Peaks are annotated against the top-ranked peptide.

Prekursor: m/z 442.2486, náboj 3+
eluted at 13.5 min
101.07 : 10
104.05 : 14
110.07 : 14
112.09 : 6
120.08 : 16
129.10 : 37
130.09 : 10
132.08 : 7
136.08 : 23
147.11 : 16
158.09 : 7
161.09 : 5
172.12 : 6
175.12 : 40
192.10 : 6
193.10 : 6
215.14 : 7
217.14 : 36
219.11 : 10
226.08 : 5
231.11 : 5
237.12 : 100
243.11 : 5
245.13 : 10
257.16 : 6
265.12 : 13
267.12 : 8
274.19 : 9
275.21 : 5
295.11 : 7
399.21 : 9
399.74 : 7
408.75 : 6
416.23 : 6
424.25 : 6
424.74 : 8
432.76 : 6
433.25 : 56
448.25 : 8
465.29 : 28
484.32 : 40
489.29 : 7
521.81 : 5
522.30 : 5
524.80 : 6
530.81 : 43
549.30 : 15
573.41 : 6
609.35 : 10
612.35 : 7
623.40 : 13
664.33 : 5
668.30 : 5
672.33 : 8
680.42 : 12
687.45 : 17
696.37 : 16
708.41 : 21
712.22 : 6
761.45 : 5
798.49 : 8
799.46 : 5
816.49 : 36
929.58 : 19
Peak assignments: 147.11 -> y1; 275.21 -> y2; 573.41 -> y5; 687.45 -> y6; 816.49 -> y7; 408.75 -> y7^2+; 929.58 -> y8; 465.29 -> y8^2+; 530.81 -> y9^2+; 612.35 -> y10^2+; 265.12 -> b2; 129.10 -> y1-18; 130.09 -> y1-17; 798.49 -> y7-18; 799.46 -> y7-17; 399.74 -> y7-18^2+; 521.81 -> y9-18^2+; 522.30 -> y9-17^2+; 237.12 -> a2; 217.14 -> internal ML-28; 245.13 -> internal ML; 267.12 -> internal YM-28; 295.11 -> internal YM; 104.05 -> imm. M; 136.08 -> imm. Y
Sequences that fit:
1. TYMLENGKLKK (0.99)
Elemental formula: C59H101N15O17S
Mass error: +1.4 ppm
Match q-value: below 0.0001
Species: Akkermansia muciniphila
Observed mass: 1323.724 Da
Order not fixed by the main ion series: G7-L9

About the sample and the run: This sample is of Akkermansia muciniphila ATCC BAA-835 origin. Sample details: strain: MucT (ATCC BAA-835); material: cells; medium: basal medium; treatment: vehicle control; time: 12 h. The protease used was trypsin. Fragmentation by HCD; spectra measured on Orbitrap Exploris 480.